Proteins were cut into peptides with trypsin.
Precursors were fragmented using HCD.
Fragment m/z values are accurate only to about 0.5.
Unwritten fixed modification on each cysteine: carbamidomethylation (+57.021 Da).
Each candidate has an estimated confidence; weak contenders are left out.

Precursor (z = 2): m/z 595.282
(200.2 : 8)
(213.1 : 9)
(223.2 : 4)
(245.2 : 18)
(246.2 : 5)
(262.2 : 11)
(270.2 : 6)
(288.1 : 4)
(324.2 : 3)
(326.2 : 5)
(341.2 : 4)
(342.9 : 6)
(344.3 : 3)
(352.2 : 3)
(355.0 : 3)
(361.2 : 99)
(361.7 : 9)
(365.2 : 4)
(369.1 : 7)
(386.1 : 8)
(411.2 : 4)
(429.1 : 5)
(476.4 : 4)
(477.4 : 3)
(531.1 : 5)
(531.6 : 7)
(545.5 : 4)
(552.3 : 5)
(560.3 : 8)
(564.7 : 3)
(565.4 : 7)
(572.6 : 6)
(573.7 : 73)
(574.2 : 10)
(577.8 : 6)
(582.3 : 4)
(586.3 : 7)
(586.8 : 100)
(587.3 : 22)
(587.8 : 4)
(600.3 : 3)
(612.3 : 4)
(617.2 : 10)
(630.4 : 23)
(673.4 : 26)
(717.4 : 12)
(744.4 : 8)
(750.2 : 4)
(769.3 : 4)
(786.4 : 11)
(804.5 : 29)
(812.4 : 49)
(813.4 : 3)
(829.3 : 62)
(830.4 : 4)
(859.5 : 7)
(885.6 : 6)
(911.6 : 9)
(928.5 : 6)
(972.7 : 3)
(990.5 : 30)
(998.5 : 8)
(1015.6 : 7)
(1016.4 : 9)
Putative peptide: (carb)-RGESSGPDVSR
Match confidence: 85%
Runners-up: something unlisted, 15%
Modifications: carbamylation on the N-terminus | Chemical formula: C45H76N18O20 | Explained intensity: 67% | Bonds covered: 9 of 10 | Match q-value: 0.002 | Neutral mass: 1188.549 Da | Residues whose order the peaks leave open: G2-E3
Peak identities: b1 = 200.2 | y2-NH3 = 245.2 | y2 = 262.2 | y3 = 361.2 | b3-NH3 = 369.1 | b3 = 386.1 | y4 = 476.4 | b5 = 560.3 | y5 = 573.7 | precursor-H2O++ = 586.8 | precursor-NH3++ = 587.3 | b6-NH3 = 600.3 | y6-H2O = 612.3 | b6 = 617.2 | y6 = 630.4 | y7 = 717.4 | y8-H2O = 786.4 | y8 = 804.5 | b8 = 829.3 | b8 isotope = 830.4 | b9 = 928.5 | y10 = 990.5 | b10-NH3 = 998.5 | b10 = 1015.6